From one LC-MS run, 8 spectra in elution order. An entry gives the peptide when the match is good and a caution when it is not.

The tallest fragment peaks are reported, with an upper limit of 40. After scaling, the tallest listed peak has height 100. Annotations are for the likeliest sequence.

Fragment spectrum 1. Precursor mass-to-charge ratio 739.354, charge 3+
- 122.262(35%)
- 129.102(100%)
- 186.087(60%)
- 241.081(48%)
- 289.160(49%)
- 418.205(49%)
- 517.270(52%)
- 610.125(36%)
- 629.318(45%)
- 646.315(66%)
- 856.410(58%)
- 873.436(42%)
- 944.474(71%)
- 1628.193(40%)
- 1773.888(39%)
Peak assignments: 186.087 -> internal GQ | 289.160 -> y2 | 418.205 -> y3 | 517.270 -> y4 | 629.318 -> b6 | 646.315 -> y5 | 856.410 -> y7-NH3 | 873.436 -> y7 | 944.474 -> y8
Potential peptides:
- KQATEAAEGQEEANLEVENR (confidence 90%)

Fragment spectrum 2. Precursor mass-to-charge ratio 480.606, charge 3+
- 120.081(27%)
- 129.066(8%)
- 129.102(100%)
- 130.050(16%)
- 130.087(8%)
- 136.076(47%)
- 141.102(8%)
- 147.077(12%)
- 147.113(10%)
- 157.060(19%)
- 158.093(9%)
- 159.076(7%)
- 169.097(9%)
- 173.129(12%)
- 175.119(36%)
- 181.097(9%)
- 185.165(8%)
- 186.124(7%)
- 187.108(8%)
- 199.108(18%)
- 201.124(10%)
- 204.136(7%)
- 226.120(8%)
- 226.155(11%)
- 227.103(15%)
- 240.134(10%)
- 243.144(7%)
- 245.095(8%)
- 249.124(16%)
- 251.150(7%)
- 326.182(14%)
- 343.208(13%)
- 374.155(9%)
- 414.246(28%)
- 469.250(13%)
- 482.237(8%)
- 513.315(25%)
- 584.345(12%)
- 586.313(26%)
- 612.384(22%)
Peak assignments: 158.093 -> y1-NH3 | 175.119 -> y1 | 226.120 -> b2-NH3 | 240.134 -> internal APA | 243.144 -> b2 | 326.182 -> y3-NH3 | 343.208 -> y3 | 414.246 -> y4 | 513.315 -> y5 | 584.345 -> b5 | 612.384 -> y6
Potential peptides:
- NKVIEPM[Oxidation]VVAPAR (confidence 50%)
- NKVLEPM[Oxidation]VVAPAR (confidence 50%)
Leucine and isoleucine cannot be told apart here.

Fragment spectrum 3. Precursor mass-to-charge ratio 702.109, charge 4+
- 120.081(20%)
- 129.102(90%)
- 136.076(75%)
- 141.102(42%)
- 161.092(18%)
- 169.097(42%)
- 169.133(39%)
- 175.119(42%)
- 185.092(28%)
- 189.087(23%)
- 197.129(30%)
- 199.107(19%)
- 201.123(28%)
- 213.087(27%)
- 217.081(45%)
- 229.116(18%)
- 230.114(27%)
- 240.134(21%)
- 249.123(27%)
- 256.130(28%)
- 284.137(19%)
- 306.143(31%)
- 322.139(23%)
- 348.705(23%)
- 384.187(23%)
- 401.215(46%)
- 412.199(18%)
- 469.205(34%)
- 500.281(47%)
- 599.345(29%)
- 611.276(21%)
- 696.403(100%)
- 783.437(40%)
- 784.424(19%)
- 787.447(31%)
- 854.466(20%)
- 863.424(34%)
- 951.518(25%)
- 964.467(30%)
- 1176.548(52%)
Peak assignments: 161.092 -> a2 | 175.119 -> y1 | 189.087 -> b2 | 240.134 -> internal APA | 256.130 -> internal ASP | 348.705 -> y6^2 | 384.187 -> y3-NH3 | 401.215 -> y3 | 412.199 -> internal PWQ | 500.281 -> y4 | 599.345 -> y5 | 696.403 -> y6 | 783.437 -> y7 | 854.466 -> y8 | 951.518 -> y9
Potential peptides:
- TSPWQQKEEAKSQASPAPASPVVPER (confidence 90%)

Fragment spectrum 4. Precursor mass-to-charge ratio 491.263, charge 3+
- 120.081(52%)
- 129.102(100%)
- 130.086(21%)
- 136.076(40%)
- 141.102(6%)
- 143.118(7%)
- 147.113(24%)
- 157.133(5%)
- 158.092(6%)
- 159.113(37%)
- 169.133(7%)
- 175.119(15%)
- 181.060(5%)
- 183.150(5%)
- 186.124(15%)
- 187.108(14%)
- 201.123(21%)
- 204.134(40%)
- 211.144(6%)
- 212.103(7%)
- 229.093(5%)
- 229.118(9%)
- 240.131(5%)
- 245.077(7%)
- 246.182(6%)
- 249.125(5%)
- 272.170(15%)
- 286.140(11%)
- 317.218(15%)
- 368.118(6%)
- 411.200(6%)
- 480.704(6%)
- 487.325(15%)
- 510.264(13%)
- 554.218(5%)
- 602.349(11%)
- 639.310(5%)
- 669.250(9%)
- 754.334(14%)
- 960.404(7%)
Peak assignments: 129.102 -> y1-H2O | 130.086 -> y1-NH3 | 147.113 -> y1 | 158.092 -> a2 | 159.113 -> y3^2 | 186.124 -> y2-H2O | 187.108 -> y2-NH3 | 204.134 -> y2 | 286.140 -> internal DGL | 317.218 -> y3 | 411.200 -> b5-NH3 | 487.325 -> y5 | 510.264 -> b6-NH3 | 602.349 -> y6 | 639.310 -> b7-NH3 | 754.334 -> b8-NH3
Potential peptides:
- QGGGKVEDVDGLIGK (confidence 90%)

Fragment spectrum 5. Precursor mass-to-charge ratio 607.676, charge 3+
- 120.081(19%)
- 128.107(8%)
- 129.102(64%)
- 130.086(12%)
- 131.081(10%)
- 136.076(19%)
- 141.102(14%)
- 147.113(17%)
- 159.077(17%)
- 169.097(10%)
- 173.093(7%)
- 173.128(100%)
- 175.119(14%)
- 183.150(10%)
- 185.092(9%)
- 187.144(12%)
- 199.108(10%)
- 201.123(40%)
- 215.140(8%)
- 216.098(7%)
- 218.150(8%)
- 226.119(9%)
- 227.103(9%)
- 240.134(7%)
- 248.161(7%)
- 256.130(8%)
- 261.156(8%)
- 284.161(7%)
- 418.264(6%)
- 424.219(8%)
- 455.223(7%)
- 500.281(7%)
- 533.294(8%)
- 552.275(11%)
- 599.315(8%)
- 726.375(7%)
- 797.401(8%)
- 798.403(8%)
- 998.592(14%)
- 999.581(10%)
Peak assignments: 129.102 -> y1-H2O | 130.086 -> y1-NH3 | 147.113 -> y1 | 173.128 -> a2 | 201.123 -> b2 | 218.150 -> y2 | 256.130 -> internal PSA | 424.219 -> internal PPSAA | 455.223 -> internal PSAAQ | 552.275 -> internal PPSAAQ | 998.592 -> y9
Potential peptides:
- TVAPPSAAQPEAKEILAK (confidence 60%)

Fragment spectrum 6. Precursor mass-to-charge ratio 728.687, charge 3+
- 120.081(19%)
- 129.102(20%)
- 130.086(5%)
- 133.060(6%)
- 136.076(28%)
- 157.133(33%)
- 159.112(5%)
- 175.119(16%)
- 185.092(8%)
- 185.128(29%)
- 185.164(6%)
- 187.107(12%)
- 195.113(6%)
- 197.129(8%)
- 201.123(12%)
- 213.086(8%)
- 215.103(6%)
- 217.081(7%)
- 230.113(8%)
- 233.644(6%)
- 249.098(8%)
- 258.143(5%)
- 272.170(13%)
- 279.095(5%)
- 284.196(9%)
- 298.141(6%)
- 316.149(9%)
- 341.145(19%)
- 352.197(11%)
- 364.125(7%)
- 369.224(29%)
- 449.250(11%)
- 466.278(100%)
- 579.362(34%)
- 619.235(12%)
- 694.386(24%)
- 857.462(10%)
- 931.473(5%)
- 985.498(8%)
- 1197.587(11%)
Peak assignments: 136.076 -> immonium Y | 157.133 -> a2 | 175.119 -> y1 | 185.092 -> internal PD-CO | 185.128 -> b2 | 187.107 -> internal DV-CO | 195.113 -> internal PP | 201.123 -> internal VT | 213.086 -> internal PD | 215.103 -> internal DV | 217.081 -> internal TD | 233.644 -> y4^2 | 272.170 -> y2 | 279.095 -> internal YD | 284.196 -> b3 | 298.141 -> internal VTD-H2O | 316.149 -> internal VTD | 341.145 -> internal PDQ | 352.197 -> y3-NH3 | 369.224 -> y3 | 449.250 -> y4-NH3 | 466.278 -> y4 | 579.362 -> y5 | 619.235 -> internal PDQYD | 694.386 -> y6 | 857.462 -> y7 | 985.498 -> y8 | 1197.587 -> y10
Potential peptides:
- AIVTDVDDGTPDQYDLPPPR (confidence 99%)

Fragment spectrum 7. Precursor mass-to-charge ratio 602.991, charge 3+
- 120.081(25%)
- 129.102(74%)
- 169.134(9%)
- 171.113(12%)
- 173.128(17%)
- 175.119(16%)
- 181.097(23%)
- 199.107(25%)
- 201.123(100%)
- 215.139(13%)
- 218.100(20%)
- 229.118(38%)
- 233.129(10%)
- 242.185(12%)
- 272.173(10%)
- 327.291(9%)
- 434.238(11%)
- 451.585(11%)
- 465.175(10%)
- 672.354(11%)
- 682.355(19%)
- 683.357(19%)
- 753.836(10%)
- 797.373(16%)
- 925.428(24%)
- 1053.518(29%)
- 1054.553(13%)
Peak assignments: 120.081 -> immonium F | 171.113 -> internal TP-CO | 175.119 -> y1 | 181.097 -> internal TP-H2O | 199.107 -> internal TP | 201.123 -> a2 | 215.139 -> internal IT | 229.118 -> b2 | 242.185 -> internal IK | 434.238 -> y4 | 682.355 -> y6 | 797.373 -> y7 | 925.428 -> y8 | 1053.518 -> y9
Potential peptides:
- DLITPTIKQDTFTTGR (confidence 90%)

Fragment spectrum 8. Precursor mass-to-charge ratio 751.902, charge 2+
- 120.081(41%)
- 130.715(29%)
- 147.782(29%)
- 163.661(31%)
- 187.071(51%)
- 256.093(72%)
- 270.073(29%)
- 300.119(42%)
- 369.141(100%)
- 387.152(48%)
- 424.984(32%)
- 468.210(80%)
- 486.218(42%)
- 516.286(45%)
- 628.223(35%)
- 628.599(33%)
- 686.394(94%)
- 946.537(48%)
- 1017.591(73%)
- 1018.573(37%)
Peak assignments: 120.081 -> immonium F | 187.071 -> internal GE | 300.119 -> b3 | 369.141 -> b4-H2O | 387.152 -> b4 | 468.210 -> b5-H2O | 486.218 -> b5 | 516.286 -> y5 | 686.394 -> y7 | 946.537 -> y9 | 1017.591 -> y10
Potential peptides:
- [Acetyl]-AGESVAFIGLGNIGR (confidence 90%)

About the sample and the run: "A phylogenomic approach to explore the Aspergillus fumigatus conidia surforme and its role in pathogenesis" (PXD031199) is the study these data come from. Recorded for this sample: material: conidial surface peptides (trypsin shaving); medium: potato dextrose agar. Enzymatic digestion was performed using trypsin. Instrument of acquisition: Q Exactive HF.